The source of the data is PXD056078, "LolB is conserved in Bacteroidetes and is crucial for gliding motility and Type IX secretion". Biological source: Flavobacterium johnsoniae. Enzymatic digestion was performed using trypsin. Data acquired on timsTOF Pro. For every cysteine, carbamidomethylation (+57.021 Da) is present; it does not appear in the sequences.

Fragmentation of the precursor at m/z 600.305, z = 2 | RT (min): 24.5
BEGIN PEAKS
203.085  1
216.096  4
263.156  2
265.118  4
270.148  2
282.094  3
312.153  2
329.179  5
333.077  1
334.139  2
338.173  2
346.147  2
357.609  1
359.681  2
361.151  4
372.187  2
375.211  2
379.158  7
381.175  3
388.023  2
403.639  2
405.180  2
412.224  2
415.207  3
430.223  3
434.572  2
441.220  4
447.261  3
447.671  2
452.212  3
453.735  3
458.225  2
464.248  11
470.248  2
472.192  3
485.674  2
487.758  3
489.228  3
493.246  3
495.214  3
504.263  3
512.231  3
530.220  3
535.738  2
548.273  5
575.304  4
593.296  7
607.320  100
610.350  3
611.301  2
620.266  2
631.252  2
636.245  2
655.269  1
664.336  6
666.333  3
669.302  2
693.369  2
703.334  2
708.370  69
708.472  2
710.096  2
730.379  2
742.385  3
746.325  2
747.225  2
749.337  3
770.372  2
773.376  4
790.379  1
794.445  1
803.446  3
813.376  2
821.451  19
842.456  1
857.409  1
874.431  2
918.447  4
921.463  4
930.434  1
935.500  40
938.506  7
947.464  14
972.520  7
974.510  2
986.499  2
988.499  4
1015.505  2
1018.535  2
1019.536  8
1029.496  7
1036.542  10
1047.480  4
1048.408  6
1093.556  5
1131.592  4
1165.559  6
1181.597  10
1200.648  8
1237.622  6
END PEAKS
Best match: YTNLTPTAYR
Est. probability: 99%
Modifications: none
Molecular formula: C54H82N14O17
Theoretical neutral mass: 1198.5982 Da
Intensity explained: 50%
Bond coverage: 5 of 9
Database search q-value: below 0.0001
Precursor neutral mass: 1198.595 Da
Stretches of unproven order: P6-R10
Ion assignments: y5 = 607.32, y6 = 708.37, y7 = 821.45, y8 = 935.50, y9 = 1036.54, b2 = 265.12, b3 = 379.16, b5 = 593.30, y4-NH3 = 493.25, y7-H2O = 803.45, y9-H2O = 1018.54, b3-H2O = 361.15, b7-H2O = 773.38, int TN = 216.10